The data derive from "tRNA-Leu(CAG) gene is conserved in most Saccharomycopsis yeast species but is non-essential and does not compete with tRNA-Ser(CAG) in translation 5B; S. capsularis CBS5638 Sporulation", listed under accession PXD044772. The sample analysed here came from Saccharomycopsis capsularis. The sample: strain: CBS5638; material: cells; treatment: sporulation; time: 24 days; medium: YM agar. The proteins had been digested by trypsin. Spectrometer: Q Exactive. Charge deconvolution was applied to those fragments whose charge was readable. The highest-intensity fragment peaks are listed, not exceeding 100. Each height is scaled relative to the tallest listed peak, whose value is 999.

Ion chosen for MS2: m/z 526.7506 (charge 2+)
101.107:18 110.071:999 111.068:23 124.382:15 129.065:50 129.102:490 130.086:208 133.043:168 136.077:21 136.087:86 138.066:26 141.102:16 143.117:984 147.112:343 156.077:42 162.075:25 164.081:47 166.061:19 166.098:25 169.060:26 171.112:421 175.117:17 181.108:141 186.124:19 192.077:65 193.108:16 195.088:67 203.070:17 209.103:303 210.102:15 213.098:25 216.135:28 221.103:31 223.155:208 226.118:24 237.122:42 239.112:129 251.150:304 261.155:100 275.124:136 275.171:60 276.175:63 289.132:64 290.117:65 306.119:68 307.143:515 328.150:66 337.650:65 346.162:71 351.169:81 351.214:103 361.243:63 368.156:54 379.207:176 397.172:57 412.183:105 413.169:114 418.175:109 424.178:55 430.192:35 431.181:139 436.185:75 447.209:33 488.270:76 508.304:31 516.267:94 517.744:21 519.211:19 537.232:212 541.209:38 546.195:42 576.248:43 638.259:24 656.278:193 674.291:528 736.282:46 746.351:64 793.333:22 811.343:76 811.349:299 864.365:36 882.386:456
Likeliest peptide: AVAHHTEC[+57.0215]K - 0.99
Molecular formula: C43H69N15O14S | Monoisotopic mass: 1051.4869 Da | Precursor error: -0.3 ppm | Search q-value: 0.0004 | From protein: 26S proteasome regulatory subunit 8 homolog (DASC09_032430, A0AAV5QMB4) | Position in protein: 193-201 | Neutral mass: 1051.487 Da
Fragment annotation:
- 147.11: y1
- 307.14: y2
- 436.19: y3
- 537.23: y4
- 674.29: y5
- 337.65: y5++
- 811.35: y6
- 882.39: y7
- 171.11: b2
- 379.21: b4
- 516.27: b5
- 746.35: b7
- 129.10: y1-H2O
- 130.09: y1-NH3
- 289.13: y2-H2O
- 290.12: y2-NH3
- 418.18: y3-H2O
- 656.28: y5-H2O
- 793.33: y6-H2O
- 397.17: y6-H2O++
- 143.12: a2
- 351.21: a4
- 488.27: a5
- 517.74: precursor-H2O++
- 181.11: int(AH-CO)
- 209.10: int(AH)
- 221.10: int(HT-H2O)
- 239.11: int(HT)
- 275.12: int(HH)
- 346.16: int(AHH)
- 368.16: int(HTE)
- 447.21: int(AHHT)
- 101.11: immonium K
- 110.07: immonium H
- 133.04: immonium C(cam)